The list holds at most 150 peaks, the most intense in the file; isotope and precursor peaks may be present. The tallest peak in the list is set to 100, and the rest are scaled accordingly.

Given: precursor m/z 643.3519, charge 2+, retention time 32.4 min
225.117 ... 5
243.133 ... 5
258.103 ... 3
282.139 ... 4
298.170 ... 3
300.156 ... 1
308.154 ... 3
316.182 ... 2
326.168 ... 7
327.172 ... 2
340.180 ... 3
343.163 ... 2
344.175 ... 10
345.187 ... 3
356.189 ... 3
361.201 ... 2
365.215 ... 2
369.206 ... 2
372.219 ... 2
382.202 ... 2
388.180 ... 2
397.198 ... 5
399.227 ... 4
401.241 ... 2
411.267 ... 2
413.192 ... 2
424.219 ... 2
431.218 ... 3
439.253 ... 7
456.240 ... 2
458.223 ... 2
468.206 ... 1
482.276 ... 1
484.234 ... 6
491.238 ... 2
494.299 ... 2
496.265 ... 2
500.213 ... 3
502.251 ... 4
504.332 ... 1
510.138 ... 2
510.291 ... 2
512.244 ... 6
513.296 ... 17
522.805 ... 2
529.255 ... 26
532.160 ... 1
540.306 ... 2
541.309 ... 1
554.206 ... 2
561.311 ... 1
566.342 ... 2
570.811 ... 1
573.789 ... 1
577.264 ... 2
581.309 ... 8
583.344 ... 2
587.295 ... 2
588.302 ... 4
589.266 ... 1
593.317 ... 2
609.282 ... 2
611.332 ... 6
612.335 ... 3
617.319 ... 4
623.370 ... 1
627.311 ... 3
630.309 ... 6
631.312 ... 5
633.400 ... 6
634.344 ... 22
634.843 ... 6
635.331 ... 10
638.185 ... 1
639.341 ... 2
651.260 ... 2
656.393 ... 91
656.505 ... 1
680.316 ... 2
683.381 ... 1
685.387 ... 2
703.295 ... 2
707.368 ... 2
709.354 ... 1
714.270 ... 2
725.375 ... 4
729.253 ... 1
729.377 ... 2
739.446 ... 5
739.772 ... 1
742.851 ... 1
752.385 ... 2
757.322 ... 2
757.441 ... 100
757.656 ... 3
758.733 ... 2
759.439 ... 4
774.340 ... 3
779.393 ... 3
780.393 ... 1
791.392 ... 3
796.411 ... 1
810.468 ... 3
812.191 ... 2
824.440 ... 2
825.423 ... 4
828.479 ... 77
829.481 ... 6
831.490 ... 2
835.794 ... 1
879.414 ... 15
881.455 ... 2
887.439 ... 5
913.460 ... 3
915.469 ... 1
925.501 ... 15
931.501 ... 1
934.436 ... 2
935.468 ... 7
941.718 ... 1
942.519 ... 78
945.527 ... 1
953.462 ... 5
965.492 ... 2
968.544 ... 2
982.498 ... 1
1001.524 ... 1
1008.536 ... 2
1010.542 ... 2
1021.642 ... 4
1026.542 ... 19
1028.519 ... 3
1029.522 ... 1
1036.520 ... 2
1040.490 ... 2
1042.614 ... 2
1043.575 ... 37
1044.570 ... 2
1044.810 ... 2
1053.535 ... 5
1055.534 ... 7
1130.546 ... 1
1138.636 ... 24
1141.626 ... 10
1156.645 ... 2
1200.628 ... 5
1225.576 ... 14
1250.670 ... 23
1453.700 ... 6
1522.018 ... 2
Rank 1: [Acetyl]-SLTNATPLEVAK
Match confidence: 99%
Runners-up: none
Mods: acetylation on the N-terminus
Molecular formula: C56H96N14O20
Theoretical neutral mass: 1284.6925 Da
Mass error: -2.6 ppm
Explained intensity: 59%
Backbone bonds with an ion: 6 of 11
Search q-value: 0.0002
Protein match: glutamate-5-semialdehyde dehydrogenase (PDIGIT_LOCUS7640, A0A9W4XJT8)
Residues: 2-13
Species: Periconia digitata
Precursor neutral mass: 1284.689 Da
Order taken from the database: P7-K12
Fragment matches: b2+ 243.133, internal EVA 300.156, a3+ 316.182, b3-H2O+ 326.168, b3-H2O+ iso1 327.172, b3+ 344.175, internal TNAT 388.180, internal PLEV 439.253, b4+ 458.223, internal PLEVA 510.291, b5+ 529.255, b6+ 630.309, prec-H2O++ 634.344, prec-H2O++ iso1 634.843, y6+ 656.393, b7-H2O+ 709.354, y7+ 757.441, y8-H2O+ 810.468, y8+ 828.479, y8+ iso1 829.481, y9-NH3+ 925.501, y9+ 942.519, y10-NH3+ 1026.542, y10+ 1043.575, y10+ iso1 1044.570, y11-H2O+ 1138.636, y11+ 1156.645

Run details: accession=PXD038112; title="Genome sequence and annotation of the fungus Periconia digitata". The sample originates from Periconia digitata. The sample: strain: Y3 (CNCM I-4278); material: mycelium. The peptides come from proteins digested with trypsin. The instrument in this experiment was timsTOF Pro.